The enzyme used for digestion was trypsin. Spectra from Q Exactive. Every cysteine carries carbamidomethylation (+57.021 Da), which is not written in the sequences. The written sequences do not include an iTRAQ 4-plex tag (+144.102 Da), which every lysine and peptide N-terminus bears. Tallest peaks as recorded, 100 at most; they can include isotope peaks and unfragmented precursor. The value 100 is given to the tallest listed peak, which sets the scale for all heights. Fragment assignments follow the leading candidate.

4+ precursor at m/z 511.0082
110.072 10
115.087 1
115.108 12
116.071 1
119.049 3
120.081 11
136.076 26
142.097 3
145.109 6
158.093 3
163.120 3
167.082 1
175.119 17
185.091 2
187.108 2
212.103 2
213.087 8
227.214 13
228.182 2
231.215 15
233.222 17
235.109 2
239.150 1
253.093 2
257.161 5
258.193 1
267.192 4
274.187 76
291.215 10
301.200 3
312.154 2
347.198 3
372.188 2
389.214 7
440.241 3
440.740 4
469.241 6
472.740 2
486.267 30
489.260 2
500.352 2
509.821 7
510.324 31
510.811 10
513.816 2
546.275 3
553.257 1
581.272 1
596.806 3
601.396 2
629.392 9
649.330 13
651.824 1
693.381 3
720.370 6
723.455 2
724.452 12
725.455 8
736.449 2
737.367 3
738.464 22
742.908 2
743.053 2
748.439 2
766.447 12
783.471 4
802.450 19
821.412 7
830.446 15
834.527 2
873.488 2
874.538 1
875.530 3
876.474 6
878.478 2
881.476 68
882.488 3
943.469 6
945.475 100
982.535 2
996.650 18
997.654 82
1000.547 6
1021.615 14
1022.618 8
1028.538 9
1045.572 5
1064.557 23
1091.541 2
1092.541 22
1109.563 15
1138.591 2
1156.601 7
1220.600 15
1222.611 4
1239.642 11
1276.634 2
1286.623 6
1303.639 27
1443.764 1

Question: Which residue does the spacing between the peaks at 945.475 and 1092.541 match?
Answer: A difference of 147.066 is observed; it matches phenylalanine (F), residue mass 147.068.

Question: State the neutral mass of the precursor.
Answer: Result 2040.004 Da; calc: (m/z − 1.00728) × 4.

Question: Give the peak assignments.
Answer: b5 = 945.475; y2 = 274.187; b5-CH4SO = 881.476; y4 = 486.267; b8-H2O = 1303.639; imm Y = 136.076; b6 = 1092.541; a4 = 802.450; y1 = 175.119; b7 = 1220.600; b4 = 830.446; y5 = 649.330; b4-CH4SO = 766.447; reporter ion = 115.108; imm F = 120.081; imm H = 110.072; b6-CH4SO = 1028.538; internal PD = 213.087; b7-CH4SO = 1156.601; y7 = 821.412; y3 = 389.214; y6 = 720.370; y4-NH3 = 469.241; tag ion = 145.109; y2-NH3 = 257.161; y1-NH3 = 158.093; b3 = 693.381; b3^2 = 347.198; internal HD = 253.093; internal PD-CO = 185.091; y3-NH3 = 372.188; internal PDV = 312.154; internal AY = 235.109

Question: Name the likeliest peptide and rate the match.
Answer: KM[Oxidation]EHDFQTAYPDVR
ID confidence: firm, 99%

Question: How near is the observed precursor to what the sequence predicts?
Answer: Theoretical m/z 511.0067; mass error +2.9 ppm.

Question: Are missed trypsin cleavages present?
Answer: The enzyme failed to cut after K1, giving a count of 1.

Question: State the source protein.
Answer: Phosphoenolpyruvate carboxylase (ppc, Q5F5A9), residues 224 to 237.

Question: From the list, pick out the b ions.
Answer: b3, b4, b5, b6 and b7.